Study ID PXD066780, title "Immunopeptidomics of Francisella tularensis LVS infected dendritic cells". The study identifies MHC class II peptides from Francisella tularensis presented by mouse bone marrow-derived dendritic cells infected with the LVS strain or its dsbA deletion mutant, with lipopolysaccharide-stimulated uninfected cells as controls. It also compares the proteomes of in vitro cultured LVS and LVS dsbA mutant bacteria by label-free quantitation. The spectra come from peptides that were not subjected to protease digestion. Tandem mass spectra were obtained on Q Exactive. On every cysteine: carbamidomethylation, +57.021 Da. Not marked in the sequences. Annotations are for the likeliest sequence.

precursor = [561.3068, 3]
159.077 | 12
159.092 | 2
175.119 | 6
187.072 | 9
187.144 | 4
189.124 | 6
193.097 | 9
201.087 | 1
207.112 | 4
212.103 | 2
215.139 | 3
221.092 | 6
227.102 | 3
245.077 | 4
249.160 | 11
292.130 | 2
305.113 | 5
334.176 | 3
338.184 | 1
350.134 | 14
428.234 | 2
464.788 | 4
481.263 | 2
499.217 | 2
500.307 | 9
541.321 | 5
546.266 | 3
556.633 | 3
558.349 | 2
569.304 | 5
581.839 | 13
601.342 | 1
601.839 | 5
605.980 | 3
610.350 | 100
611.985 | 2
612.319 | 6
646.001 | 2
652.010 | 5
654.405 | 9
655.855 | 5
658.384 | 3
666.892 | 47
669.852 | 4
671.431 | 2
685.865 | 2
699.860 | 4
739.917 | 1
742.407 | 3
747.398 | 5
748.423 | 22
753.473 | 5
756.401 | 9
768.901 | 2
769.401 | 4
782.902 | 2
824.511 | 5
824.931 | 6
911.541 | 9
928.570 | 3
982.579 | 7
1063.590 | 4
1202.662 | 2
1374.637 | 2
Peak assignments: 175.119 y1+ +R, 558.349 y4+ +LRN, 671.431 y5+ +I, 928.570 y8+ +SAV, 464.788 y8++, 500.307 y9++ +A, 581.839 y10++ +Y, 610.350 y11++ +G, 666.892 y12++ +L, 748.423 y13++ +Y, 187.072 b2+ +DA, 350.134 b3+ +Y, 428.234 y3-NH3+, 541.321 y4-NH3+, 654.405 y5-NH3+, 753.473 y6-NH3+, 824.511 y7-NH3+, 911.541 y8-NH3+, 982.579 y9-NH3+, 1202.662 y11-NH3+, 601.342 y11-H2O++, 601.839 y11-NH3++, 658.384 y12-NH3++, 739.917 y13-NH3++, 159.077 a2+, 193.097 internal GY-CO, 221.092 internal GY, 292.130 internal GYA, 334.176 internal YLG
Ranking: {"DAYLGYASAVILRNR": "very high"}
Formula: C75H120N22O22; Calculated monoisotopic mass: 1680.8948 Da; Matched intensity: 71%; Bond coverage: 9 of 14; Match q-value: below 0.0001; Neutral mass: 1680.899 Da